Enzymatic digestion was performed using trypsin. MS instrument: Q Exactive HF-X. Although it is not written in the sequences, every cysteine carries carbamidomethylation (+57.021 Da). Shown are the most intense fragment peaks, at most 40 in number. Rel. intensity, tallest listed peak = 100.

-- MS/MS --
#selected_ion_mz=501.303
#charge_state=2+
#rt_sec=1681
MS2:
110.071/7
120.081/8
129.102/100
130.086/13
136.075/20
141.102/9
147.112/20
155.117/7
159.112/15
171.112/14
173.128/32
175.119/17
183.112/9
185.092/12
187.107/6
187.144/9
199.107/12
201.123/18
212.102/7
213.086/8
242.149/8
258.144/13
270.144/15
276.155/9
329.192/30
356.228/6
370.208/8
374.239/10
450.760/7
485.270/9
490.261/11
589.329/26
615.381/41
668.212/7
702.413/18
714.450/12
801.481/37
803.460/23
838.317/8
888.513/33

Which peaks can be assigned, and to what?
{"129.102": "y1-18", "130.086": "y1-17", "147.112": "y1", "173.128": "a2", "183.112": "b2-18", "201.123": "b2", "270.144": "b3-18", "356.228": "y3-18", "370.208": "internal LQQ", "374.239": "y3", "485.270": "y4-17", "615.381": "y5", "714.450": "y6", "801.481": "y7", "888.513": "y8"}

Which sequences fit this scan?
LSSVLQQVK (99%)